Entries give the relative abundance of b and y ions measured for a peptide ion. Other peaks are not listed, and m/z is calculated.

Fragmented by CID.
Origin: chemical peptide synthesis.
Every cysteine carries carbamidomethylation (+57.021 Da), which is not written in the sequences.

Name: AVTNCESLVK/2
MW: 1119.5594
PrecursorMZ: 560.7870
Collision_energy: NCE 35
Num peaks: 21
171.113 53 b_2
246.181 48 y_2
272.160 45 b_3
288.174 1 y_5^2
359.265 28 y_3
368.189 20 y_6^2
386.203 19 b_4
425.210 13 y_7^2
446.297 77 y_4
475.734 999 y_8^2
525.268 50 y_9^2
546.234 26 b_5
575.340 68 y_5
675.277 27 b_6
735.371 147 y_6
762.309 14 b_7
849.413 176 y_7
875.393 36 b_8
950.461 568 y_8
974.461 152 b_9
1049.530 1 y_9

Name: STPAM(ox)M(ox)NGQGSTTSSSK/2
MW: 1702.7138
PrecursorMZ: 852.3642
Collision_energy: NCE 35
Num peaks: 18
321.177 5 y_3
408.209 20 y_4
504.212 14 b_5
509.257 25 y_5
610.304 12 y_6
651.248 4 b_6
697.336 23 y_7
754.358 35 y_8
758.324 999 y_15^2
765.291 13 b_7
822.312 11 b_8
882.416 8 y_9
939.438 38 y_10
950.371 4 b_9
1053.481 13 y_11
1200.516 14 y_12
1347.552 15 y_13
1470.583 3 b_15

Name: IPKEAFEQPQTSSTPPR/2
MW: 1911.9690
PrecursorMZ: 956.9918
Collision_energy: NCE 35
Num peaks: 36
272.172 4 y_2
339.239 45 b_3
369.224 177 y_3
468.282 75 b_4
470.272 55 y_4
472.248 6 b_8^2
539.319 98 b_5
557.304 52 y_5
614.302 6 y_11^2
635.327 2 b_11^2
644.336 102 y_6
686.387 137 b_6
723.355 17 y_13^2
745.384 75 y_7
787.876 19 y_14^2
815.430 272 b_7
821.410 8 b_15^2
851.923 728 y_15^2
873.442 37 y_8
900.450 564 y_16^2
943.488 656 b_8
970.495 999 y_9
1040.541 19 b_9
1098.554 440 y_10
1168.600 37 b_10
1227.596 254 y_11
1269.647 51 b_11
1356.679 28 b_12
1374.665 209 y_12
1443.711 31 b_13
1445.702 205 y_13
1544.759 166 b_14
1574.745 125 y_14
1641.812 3 b_15
1702.839 22 y_15
1738.865 3 b_16

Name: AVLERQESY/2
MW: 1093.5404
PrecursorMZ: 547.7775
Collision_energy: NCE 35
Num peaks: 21
171.113 106 b_2
182.081 230 y_1
269.113 380 y_2
284.197 77 b_3
285.174 12 b_5^2
349.203 7 b_6^2
398.156 41 y_3
413.239 99 b_4
413.725 99 b_7^2
457.241 450 b_8^2
462.725 999 y_7^2
512.259 31 y_8^2
526.214 57 y_4
569.341 100 b_5
682.315 192 y_5
697.399 133 b_6
811.358 291 y_6
826.442 621 b_7
913.474 504 b_8
924.442 573 y_7
1023.511 1 y_8

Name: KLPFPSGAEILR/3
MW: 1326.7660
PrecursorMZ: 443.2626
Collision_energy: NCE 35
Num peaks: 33
170.123 2 b_3^2
175.119 134 y_1
201.147 44 y_3^2
242.186 203 b_2
265.668 75 y_4^2
288.203 395 y_2
292.184 124 b_5^2
301.187 90 y_5^2
329.698 272 y_6^2
335.700 286 b_6^2
339.239 98 b_3
364.211 72 b_7^2
399.729 743 b_8^2
401.287 575 y_3
421.740 290 y_8^2
464.250 485 b_9^2
486.307 999 b_4
495.274 96 y_9^2
520.792 385 b_10^2
530.330 614 y_4
543.801 247 y_10^2
577.334 192 b_11^2
583.360 6 b_5
600.343 41 y_11^2
601.367 168 y_5
658.388 263 y_6
670.392 184 b_6
727.414 102 b_7
745.420 143 y_7
798.451 52 b_8
842.473 4 y_8
927.493 34 b_9
1040.578 3 b_10

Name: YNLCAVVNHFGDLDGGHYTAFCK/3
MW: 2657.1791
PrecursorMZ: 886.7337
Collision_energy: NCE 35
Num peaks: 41
263.128 17 y_4^2
278.114 369 b_2
307.143 125 y_2
391.198 271 b_3
395.184 43 y_6^2
454.212 115 y_3
463.713 161 y_7^2
492.224 34 y_8^2
520.735 909 y_9^2
525.249 259 y_4
551.228 102 b_4
578.248 190 y_10^2
609.790 32 b_10^2
622.265 206 b_5
626.297 632 y_5
634.790 999 y_11^2
692.304 77 y_12^2
721.334 748 b_6
752.356 26 b_13^2
789.360 877 y_6
809.870 260 b_14^2
820.402 331 b_7
862.878 695 y_15^2
866.891 193 b_16^2
934.445 71 b_8
983.440 103 y_8
1040.462 882 y_9
1067.476 187 b_19^2
1071.504 156 b_9
1102.995 123 b_20^2
1155.489 348 y_10
1218.572 212 b_10
1268.573 276 y_11
1275.594 71 b_11
1390.621 455 b_12
1440.621 133 y_13
1587.690 60 y_14
1618.732 332 b_14
1675.753 16 b_15
1724.749 88 y_15
1732.775 34 b_16

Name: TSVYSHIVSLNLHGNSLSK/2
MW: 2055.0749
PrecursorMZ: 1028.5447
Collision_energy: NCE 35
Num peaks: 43
347.229 10 y_3
434.261 38 y_4
451.219 10 b_4
485.259 9 y_9^2
538.251 17 b_5
541.801 3 y_10^2
544.293 3 b_10^2
548.304 25 y_5
585.317 3 y_11^2
601.314 10 b_11^2
605.325 193 y_6
675.310 159 b_6
691.394 23 y_13^2
726.386 44 b_13^2
742.384 287 y_7
759.923 126 y_14^2
788.394 442 b_7
803.439 138 y_15^2
811.918 35 b_15^2
855.434 169 b_16^2
855.468 169 y_8
884.971 128 y_16^2
887.462 434 b_8
911.976 121 b_17^2
934.505 67 y_17^2
955.492 174 b_18^2
969.511 399 y_9
974.494 110 b_9
1082.595 182 y_10
1087.578 94 b_10
1169.627 777 y_11
1201.621 110 b_11
1268.696 999 y_12
1314.705 290 b_12
1381.780 321 y_13
1451.764 282 b_13
1508.786 42 b_14
1518.839 136 y_14
1605.871 85 y_15
1622.828 56 b_15
1709.861 11 b_16
1768.934 8 y_16
1822.945 8 b_17